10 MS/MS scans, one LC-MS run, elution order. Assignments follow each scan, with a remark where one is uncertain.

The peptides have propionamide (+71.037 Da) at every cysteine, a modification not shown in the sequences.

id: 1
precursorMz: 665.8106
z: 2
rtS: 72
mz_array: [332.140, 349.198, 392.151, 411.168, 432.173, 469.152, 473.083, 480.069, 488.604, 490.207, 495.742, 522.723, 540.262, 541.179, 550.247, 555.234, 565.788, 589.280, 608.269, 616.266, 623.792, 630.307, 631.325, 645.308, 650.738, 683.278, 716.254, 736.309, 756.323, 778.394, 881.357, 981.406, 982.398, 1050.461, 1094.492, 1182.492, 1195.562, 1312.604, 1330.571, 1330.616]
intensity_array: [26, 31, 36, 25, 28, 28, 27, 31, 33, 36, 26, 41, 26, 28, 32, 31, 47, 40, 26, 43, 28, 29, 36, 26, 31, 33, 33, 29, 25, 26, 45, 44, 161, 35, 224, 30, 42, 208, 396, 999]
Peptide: HVLTGSADNSCR
Chance of being right: 90%
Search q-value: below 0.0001 | Protein match: Eukaryotic translation initiation factor 3 subunit I (EIF3I, Q13347) | Residues: 66-77 | Measured neutral mass: 1329.607 Da
Identified fragments:
y4	550.247
y6 +AD	736.309
y9 +TGS	981.406
y10 +L	1094.492
y2-17	332.140
y8-17^2	432.173
prec	1330.616

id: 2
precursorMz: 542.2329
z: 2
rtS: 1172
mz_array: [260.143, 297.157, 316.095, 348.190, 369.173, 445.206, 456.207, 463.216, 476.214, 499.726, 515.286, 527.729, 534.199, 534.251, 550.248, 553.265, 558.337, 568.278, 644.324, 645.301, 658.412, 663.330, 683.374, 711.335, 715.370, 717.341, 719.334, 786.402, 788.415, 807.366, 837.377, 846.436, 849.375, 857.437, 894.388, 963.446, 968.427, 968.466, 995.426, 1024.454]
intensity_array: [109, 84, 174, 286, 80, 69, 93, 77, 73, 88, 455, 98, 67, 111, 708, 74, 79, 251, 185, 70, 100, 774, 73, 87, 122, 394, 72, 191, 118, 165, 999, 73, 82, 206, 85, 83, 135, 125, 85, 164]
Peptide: DMCLSDSNK
Chance of being right: 99%
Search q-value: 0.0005 | Protein match: Synaptic vesicle glycoprotein 2A (SV2A, Q7L0J3) | Residues: 196-204 | Measured neutral mass: 1082.451 Da
Identified fragments:
y3 +SNK	348.190
y4 +D	463.216
y5 +S	550.248
y6 +L	663.330
y7 +C	837.377
y8 +M	968.427
b4	534.199
y4-18	445.206

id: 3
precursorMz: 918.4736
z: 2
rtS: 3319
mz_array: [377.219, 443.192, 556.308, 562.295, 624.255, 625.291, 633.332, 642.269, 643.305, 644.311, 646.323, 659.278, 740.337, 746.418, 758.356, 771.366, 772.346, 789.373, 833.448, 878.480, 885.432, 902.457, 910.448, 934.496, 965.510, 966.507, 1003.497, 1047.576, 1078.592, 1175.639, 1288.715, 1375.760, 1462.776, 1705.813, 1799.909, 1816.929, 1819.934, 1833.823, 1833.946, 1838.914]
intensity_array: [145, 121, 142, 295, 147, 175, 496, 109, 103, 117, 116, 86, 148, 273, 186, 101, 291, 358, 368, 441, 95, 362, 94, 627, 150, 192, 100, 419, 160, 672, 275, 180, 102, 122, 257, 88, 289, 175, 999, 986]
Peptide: EQQSWVISPPQPSPQK
Chance of being right: 90%
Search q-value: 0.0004 | Protein match: Calmodulin-regulated spectrin-associated protein 2 (CAMSAP2, Q08AD1) | Residues: 924-939 | Measured neutral mass: 1834.933 Da
Identified fragments:
y5	556.308
y8 +PPQ	878.480
y9 +S	965.510
y10 +I	1078.592
b5	659.278
b6 +V	758.356
b6-18	740.337

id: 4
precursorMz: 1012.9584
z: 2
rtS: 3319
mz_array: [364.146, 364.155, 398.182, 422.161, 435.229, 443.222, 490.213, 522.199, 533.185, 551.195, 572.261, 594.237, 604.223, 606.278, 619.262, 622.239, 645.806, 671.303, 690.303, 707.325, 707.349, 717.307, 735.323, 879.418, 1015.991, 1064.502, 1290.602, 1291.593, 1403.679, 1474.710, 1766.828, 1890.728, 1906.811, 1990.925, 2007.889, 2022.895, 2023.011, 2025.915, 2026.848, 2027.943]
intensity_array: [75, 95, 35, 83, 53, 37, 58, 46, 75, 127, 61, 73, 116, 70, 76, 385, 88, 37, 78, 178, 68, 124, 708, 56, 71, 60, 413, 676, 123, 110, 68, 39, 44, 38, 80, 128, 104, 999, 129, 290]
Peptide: EEYEALPEGQTASWDTAK
Chance of being right: 90%
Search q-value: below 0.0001 | Protein match: Receptor-type tyrosine-protein phosphatase T (PTPRT, O14522) | Residues: 891-908 | Measured neutral mass: 2023.902 Da
Identified fragments:
y6	707.325
y8 +TA	879.418
y10 +GQ	1064.502
y12 +PE	1290.602
y12^2	645.806
y13 +L	1403.679
y14 +A	1474.710
y16 +YE	1766.828
b3 +EEY	422.161
b4 +E	551.195
b5 +A	622.239
b6 +L	735.323
y6-17	690.303
b4-18	533.185
b5-18	604.223
b6-18	717.307

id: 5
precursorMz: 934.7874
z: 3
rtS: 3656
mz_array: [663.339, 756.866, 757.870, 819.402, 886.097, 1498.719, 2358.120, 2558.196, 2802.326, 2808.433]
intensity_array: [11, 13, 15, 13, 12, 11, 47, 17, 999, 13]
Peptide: FPEAPSCSVSISHVGPIADSSPASSSSK
Chance of being right: 60%
Measured neutral mass: 2801.340 Da
Identified fragments:
y7	663.339
y24	2358.120
y26 +EA	2558.196
b14^2	756.866
prec	2802.326

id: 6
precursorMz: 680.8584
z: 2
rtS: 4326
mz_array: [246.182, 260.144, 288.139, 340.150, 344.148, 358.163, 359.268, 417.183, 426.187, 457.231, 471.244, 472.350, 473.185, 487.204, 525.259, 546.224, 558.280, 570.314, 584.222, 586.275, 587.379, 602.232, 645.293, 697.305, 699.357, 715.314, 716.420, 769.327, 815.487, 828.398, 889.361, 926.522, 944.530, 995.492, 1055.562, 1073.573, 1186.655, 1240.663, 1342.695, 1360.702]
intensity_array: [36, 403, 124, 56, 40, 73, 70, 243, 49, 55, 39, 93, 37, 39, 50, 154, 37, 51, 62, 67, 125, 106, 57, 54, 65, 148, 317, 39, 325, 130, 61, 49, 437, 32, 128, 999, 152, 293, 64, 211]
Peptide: CLEEVEDLIVK
Chance of being right: 99%
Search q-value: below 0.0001 | Protein match: 4-aminobutyrate aminotransferase, mitochondrial (ABAT, P80404) | Residues: 269-279 | Measured neutral mass: 1359.702 Da
Identified fragments:
y2 +VK	246.182
y3 +I	359.268
y4 +L	472.350
y5 +D	587.379
y6 +E	716.420
y7 +V	815.487
y8 +E	944.530
y9 +E	1073.573
y10 +L	1186.655
b2 +CL	288.139
b3 +E	417.183
b4 +E	546.224
b5 +V	645.293
b7 +ED	889.361
y8-18	926.522
y9-18	1055.562
a2	260.144
prec	1360.702
internal EEV-18	340.150
internal VED	344.148
internal EEV	358.163
internal VEDL	457.231
internal LEEV	471.244
internal EEVE	487.204

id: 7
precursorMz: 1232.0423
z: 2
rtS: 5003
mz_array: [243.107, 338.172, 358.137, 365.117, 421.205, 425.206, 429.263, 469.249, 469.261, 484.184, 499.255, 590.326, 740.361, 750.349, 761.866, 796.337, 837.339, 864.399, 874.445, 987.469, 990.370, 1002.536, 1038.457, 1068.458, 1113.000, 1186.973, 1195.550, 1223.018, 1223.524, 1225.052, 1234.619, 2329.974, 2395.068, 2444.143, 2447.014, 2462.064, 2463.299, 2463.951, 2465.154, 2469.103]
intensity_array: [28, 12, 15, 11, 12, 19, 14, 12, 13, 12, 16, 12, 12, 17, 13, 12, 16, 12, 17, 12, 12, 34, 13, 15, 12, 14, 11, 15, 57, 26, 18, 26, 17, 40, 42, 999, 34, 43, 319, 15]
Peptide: NQDATDDTELQNMNEYLSSFK
Chance of being right: 60%
Measured neutral mass: 2462.070 Da
Identified fragments:
y8	987.469
b2 +NQ	243.107
b3 +D	358.137
b9	990.370
prec-18^2	1223.018
prec-17^2	1223.524

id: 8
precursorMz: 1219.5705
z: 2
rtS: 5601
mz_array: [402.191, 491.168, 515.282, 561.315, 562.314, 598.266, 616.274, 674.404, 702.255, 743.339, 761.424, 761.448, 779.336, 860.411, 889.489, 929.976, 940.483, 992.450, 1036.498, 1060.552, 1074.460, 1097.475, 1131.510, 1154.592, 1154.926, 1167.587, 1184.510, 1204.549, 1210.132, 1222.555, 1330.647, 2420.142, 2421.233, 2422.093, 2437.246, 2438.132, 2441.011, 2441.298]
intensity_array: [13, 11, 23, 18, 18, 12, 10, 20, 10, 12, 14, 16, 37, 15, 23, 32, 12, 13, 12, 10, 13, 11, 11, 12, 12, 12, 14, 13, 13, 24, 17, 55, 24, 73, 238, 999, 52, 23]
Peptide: ELACQYESLYDYQSLSWIR
Chance of being right: 90%
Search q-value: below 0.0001 | Protein match: Dedicator of cytokinesis protein 3 (DOCK3, Q8IZD9) | Residues: 1316-1334 | Measured neutral mass: 2437.126 Da
Identified fragments:
y4	561.315
y5 +L	674.404
y6 +S	761.424
y7 +Q	889.489
y9 +DY	1167.587
y10 +Y	1330.647
b5	616.274
b6 +Y	779.336
b5-18	598.266
prec	2438.132

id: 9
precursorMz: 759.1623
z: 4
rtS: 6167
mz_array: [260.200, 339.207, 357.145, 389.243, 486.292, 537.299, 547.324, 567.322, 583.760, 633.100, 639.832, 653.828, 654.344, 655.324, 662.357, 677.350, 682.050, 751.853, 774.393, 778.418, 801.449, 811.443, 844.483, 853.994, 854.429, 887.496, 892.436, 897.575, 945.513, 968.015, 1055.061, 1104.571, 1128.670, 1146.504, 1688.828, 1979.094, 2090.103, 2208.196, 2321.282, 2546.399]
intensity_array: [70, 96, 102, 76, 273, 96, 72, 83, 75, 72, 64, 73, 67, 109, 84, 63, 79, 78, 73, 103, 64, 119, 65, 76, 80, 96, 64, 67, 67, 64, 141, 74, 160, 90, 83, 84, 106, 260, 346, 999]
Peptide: EASSLPQLVEM(ox)IVDHQIETGLLKPELK
Chance of being right: 90%
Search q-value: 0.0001 | Protein match: Electrogenic sodium bicarbonate cotransporter 1 (SLC4A4, Q9Y6R1) | Residues: 175-201 | Measured neutral mass: 3032.620 Da
Identified fragments:
y2 +LK	260.200
y3 +E	389.243
y4 +P	486.292
y8	897.575
y18^2	1055.061
y19 +V	2208.196
y20 +L	2321.282
y22 +PQ	2546.399
b4-18	357.145

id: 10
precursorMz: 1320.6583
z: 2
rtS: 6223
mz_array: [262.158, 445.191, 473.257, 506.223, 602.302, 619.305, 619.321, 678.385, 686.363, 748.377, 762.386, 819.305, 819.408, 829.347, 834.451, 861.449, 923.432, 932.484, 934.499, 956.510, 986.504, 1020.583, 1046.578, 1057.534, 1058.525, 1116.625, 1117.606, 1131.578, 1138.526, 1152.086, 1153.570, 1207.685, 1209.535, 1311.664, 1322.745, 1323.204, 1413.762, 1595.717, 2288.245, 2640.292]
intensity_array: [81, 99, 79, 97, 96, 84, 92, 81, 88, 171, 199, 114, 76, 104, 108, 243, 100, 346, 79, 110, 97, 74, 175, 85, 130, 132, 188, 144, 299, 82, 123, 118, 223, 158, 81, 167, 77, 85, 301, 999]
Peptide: LEQMFLVALADTVATTSTELDESR
Chance of being right: 90%
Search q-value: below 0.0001 | Protein match: DmX-like protein 2 (DMXL2, Q8TDJ6) | Residues: 1529-1552 | Measured neutral mass: 2639.302 Da
Identified fragments:
y4	506.223
y5 +L	619.305
y10	1138.526
y11 +A	1209.535
y15	1595.717
b6	762.386
b7 +V	861.449
b8 +A	932.484
b10 +LA	1116.625
b13-18	1413.762
prec-18^2	1311.664
prec	2640.292
internal LDES	445.191

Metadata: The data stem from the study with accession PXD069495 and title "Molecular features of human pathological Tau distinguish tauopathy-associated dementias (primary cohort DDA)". The material is from Homo sapiens. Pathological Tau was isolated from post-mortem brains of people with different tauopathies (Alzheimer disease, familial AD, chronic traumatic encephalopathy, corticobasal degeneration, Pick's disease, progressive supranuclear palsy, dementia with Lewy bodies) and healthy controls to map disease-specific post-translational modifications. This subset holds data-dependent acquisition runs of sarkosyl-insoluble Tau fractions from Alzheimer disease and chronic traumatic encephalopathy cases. Conditions of this sample: material: cerebral cortex; clinical group: chronic traumatic encephalopathy; extract: sarkosyl-insoluble fraction. Proteins were proteolysed with trypsin. MS used: timsTOF Pro.